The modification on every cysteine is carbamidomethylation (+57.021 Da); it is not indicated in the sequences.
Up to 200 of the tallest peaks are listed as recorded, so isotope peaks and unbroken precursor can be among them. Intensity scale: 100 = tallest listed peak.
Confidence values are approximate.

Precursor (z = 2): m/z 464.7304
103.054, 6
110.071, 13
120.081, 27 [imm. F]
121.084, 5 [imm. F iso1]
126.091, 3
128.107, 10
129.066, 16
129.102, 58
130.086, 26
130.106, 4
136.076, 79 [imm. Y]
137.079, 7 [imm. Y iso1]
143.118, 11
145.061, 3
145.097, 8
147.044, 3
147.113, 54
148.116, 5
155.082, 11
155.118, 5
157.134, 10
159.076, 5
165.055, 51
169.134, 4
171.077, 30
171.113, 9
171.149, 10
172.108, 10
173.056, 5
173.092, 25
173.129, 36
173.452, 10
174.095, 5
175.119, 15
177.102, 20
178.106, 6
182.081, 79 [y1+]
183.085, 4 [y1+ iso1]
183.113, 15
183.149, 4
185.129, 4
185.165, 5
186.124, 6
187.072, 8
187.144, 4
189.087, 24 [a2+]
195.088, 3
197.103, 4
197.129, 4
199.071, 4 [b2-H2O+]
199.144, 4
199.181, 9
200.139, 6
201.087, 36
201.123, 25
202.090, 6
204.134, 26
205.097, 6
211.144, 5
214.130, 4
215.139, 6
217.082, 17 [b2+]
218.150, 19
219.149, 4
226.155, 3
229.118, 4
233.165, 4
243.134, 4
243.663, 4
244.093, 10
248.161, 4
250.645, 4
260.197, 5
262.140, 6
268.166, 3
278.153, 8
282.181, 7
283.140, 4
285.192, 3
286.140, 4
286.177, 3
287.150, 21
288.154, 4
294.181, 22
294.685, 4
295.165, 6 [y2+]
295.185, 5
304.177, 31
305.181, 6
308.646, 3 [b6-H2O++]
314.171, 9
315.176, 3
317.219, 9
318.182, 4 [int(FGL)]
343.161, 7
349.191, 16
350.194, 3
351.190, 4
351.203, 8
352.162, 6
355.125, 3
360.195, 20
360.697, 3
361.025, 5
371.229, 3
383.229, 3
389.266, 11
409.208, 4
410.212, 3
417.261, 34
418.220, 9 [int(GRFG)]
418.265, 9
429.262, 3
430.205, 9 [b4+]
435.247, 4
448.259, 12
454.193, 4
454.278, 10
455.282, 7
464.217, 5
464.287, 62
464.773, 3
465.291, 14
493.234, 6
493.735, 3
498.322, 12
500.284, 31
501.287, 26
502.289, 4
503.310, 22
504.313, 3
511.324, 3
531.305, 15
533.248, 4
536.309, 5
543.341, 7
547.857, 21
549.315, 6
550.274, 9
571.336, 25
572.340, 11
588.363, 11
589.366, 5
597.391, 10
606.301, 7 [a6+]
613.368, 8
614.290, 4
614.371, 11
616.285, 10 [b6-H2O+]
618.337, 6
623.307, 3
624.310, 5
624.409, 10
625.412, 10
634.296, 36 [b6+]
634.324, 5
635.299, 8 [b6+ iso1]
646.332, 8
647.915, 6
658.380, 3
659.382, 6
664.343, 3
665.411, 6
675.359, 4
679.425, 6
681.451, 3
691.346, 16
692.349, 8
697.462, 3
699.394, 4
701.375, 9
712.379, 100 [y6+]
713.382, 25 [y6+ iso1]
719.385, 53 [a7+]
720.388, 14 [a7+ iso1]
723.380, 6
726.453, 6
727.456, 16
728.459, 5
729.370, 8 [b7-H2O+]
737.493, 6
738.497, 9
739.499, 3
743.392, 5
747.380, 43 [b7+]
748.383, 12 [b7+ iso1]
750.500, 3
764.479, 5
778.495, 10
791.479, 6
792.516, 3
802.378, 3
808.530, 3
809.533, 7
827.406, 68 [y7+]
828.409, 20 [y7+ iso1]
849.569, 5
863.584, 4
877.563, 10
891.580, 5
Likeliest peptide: TDGRFGLY (very strong)
Formula: C42H61N11O13
Theoretical neutral mass: 927.4450 Da
Error: +1.3 ppm
Intensity explained: 29%
Bond coverage: 5 of 7
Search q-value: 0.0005
From protein: Ribosome hibernation promoting factor (SMUL_1089, A0AA86DZ36)
Residues: 163-170
Species: Sulfurospirillum multivorans
Order not shown by the fragments: G3-R4, F5-G6

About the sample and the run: Species in the dataset: Sulfurospirillum multivorans and Sulfurospirillum cavolei NBRC 109482. Cells lysed by bead mill; crude extract run briefly into SDS gel, band excised, reduced, alkylated, trypsin digested, ZipTip desalted; nano-LC C18 90 min gradient, Orbitrap Fusion DDA with HCD. The sample: material: cells; extract: crude extract, short SDS gel cleanup. The proteins had been digested by trypsin. Instrument: Orbitrap Fusion, HCD.